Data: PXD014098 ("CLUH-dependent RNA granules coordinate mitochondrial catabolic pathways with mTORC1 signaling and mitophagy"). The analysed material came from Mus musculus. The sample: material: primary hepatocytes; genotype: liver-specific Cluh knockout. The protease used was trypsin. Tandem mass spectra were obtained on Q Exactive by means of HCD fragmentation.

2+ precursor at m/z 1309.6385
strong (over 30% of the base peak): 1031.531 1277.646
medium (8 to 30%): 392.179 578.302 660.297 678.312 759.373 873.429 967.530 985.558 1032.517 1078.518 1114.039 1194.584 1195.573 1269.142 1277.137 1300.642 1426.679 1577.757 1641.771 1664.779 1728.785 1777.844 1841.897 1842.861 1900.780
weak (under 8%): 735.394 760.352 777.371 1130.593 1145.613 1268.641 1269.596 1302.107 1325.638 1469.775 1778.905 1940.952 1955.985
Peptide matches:
1. DLYANTVLSGGTTMYPGIADRM[+15.9949]QK [50%]
2. DLYANTVLSGGTTMYPGLADRM[+15.9949]QK [50%]
Neutral mass: 2617.262 Da
Peaks accounted for (top candidate): 1031.53 is y9, 1841.90 is y17, 1728.79 is y16, 1300.64 is p-H2O^2, 967.53 is y9-CH4SO, 759.37 is b7-H2O, 1641.77 is y15, 678.31 is b6, 1078.52 is y20^2, 578.30 is y4, 1195.57 is y22^2, 873.43 is b8-NH3, 1194.58 is y10, 1114.04 is y21^2, 660.30 is b6-H2O, 1426.68 is y12, 392.18 is b3, 777.37 is b7, 760.35 is b7-NH3, 1940.95 is y18, 1130.59 is y10-CH4SO, 1325.64 is y11